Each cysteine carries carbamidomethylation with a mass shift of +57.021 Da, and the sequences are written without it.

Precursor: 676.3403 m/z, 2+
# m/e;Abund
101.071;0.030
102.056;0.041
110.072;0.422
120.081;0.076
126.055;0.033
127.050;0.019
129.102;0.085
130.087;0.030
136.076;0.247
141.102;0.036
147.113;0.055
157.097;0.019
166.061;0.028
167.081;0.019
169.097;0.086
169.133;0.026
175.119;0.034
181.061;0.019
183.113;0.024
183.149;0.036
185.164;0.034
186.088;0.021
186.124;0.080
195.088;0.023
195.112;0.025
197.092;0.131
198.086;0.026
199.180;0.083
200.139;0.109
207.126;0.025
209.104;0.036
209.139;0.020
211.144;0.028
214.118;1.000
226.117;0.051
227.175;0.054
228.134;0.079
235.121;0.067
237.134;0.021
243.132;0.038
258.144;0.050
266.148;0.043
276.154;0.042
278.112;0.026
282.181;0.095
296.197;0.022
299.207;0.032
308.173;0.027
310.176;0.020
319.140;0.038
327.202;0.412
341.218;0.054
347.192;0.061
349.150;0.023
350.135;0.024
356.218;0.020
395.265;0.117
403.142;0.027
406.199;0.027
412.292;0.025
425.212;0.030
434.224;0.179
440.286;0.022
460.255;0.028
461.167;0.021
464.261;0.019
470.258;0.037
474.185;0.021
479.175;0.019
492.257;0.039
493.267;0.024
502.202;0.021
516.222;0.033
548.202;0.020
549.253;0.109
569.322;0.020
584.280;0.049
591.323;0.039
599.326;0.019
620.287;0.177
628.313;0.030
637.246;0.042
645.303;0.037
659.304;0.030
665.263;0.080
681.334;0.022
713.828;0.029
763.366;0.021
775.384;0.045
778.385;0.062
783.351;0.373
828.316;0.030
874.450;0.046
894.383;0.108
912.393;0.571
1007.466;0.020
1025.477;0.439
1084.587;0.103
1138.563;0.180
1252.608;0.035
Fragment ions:
- 147.113: y1
- 276.154: y2
- 347.192: y3
- 434.224: y4
- 549.253: y5
- 620.287: y6
- 783.351: y7
- 912.393: y8
- 1025.477: y9
- 1138.563: y10
- 1252.608: y11
- 214.118: b2
- 327.202: b3
- 440.286: b4
- 129.102: y1-H2O
- 130.087: y1-NH3
- 258.144: y2-H2O
- 894.383: y8-H2O
- 1007.466: y9-H2O
- 197.092: b2-NH3
- 310.176: b3-NH3
- 186.124: a2
- 299.207: a3
- 412.292: a4
- 199.180: int(LL-CO)
- 200.139: int(NL-CO)
- 227.175: int(LL)
- 228.134: int(NL)
- 243.132: int(LE)
- 341.218: int(NLL)
- 350.135: int(YAD)
- 356.218: int(LLE)
- 406.199: int(LEY)
- 470.258: int(NLLE)
- 479.175: int(EYAD)
- 102.056: imm E
- 136.076: imm Y
Call: VNLLEYADSAEK
Estimated confidence: high
PTMs: none
Chemical formula: C59H94N14O22
Bond coverage: 11 of 11
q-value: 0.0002

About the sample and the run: The sample comes from Aedes aegypti aegypti. Eggshells enriched by Dounce homogenization and filtration, extracted in 6 M guanidine HCl, ethanol precipitated, run 1 cm into SDS-PAGE gel, in-gel trypsin/LysC digestion, Q Exactive Plus nanoESI LC-MS/MS. Sample details: material: eggshell from mature ovarian follicles; extract: 6 M guanidine hydrochloride extraction, gel band; time: 4 days after blood meal. Proteolytic enzyme: trypsin. The data come from Q Exactive Plus.